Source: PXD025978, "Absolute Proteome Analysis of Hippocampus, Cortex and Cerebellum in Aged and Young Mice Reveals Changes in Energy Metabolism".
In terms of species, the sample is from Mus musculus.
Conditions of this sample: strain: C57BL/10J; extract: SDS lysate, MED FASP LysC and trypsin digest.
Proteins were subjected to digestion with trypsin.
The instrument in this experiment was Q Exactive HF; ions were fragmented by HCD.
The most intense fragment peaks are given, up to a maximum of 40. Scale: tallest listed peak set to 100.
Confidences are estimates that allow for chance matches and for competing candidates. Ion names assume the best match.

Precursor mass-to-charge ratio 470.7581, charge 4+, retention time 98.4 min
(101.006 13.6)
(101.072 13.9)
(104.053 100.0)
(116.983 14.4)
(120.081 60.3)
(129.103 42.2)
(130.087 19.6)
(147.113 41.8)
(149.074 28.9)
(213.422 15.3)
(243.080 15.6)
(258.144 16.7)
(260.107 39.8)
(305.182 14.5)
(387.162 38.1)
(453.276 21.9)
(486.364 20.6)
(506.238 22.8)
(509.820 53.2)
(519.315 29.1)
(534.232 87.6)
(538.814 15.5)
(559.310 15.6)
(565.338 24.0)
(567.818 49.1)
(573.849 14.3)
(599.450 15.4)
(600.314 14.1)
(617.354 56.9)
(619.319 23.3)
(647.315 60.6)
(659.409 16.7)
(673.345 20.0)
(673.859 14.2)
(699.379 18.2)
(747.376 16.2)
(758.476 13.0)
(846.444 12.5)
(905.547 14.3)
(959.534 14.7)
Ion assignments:
| m/z | ion |
|---|---|
| 147.113 | y1 +K |
| 567.818 | y9²⁺ |
| 617.354 | y10²⁺ +V |
| 387.162 | b3 +DRD |
| 534.232 | b4 +F |
| 647.315 | b5 +L |
| 673.345 | b11²⁺ |
| 129.103 | y1-H2O |
| 130.087 | y1-NH3 |
| 258.144 | y2-NH3 |
| 559.310 | y9-NH3²⁺ |
| 506.238 | a4 |
| 619.319 | a5 |
| 101.072 | Imm-Q |
| 120.081 | Imm-F |
Top candidate: DRDFLVQRISDFLQK 0.90
Calculated monoisotopic mass: 1878.9952 Da | Bond coverage: 6 of 14 | Protein: TBC1 domain family member 9B (Tbc1d9b, Q5SVR0) | Position in protein: 382-396 | Protein's organism: Mus musculus | Order taken from the database: D1-D3, Q7-D11, F12-Q14